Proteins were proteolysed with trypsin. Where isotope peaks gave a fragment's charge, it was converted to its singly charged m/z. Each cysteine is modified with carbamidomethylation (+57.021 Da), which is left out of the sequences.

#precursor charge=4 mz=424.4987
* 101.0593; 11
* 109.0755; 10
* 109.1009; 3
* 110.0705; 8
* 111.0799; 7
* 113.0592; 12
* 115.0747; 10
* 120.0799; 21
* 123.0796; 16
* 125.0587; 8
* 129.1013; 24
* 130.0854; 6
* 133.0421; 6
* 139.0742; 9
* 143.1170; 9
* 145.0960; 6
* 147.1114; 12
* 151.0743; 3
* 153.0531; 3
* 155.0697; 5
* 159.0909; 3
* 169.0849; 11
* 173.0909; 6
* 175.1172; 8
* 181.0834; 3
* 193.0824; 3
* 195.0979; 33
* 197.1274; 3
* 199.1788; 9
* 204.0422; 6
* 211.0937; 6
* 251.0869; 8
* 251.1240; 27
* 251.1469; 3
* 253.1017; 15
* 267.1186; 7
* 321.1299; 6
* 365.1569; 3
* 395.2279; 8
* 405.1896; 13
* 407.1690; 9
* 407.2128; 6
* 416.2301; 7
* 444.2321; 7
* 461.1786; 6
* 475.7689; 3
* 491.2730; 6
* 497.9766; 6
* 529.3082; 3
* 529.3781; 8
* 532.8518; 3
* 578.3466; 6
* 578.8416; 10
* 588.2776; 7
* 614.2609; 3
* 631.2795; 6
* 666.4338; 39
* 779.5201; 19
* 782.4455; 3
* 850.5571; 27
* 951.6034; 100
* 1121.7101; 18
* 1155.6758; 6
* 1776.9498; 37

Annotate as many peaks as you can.
Imm-H = 110.0705, Imm-C(cam) = 133.0421, y1 = 175.1172, b1 = 204.0422, b3 = 461.1786, y13(3+) = 497.9766, y4 = 529.3781, y9(2+) = 532.8518, b5-NH3 = 614.2609, b5 = 631.2795, y5 = 666.4338, y6 = 779.5201, y7 = 850.5571, y8 = 951.6034, y10 = 1121.7101

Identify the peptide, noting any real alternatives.
* (carb)-CKELGITALHIKLR, probability 90%

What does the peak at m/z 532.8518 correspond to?
The m/z 532.8518 peak is y9(2+), meaning the last 9 residues (ITALHIKLR), charge 2+.

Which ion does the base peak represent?
The peak at m/z 951.6034 is y8: the last 8 residues (TALHIKLR), charge 1+.

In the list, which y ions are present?
y1, y4, y5, y6, y7, y8, y9, y10 and y13.

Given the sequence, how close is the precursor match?
Calculated m/z: 424.4988; error: -0.3 ppm.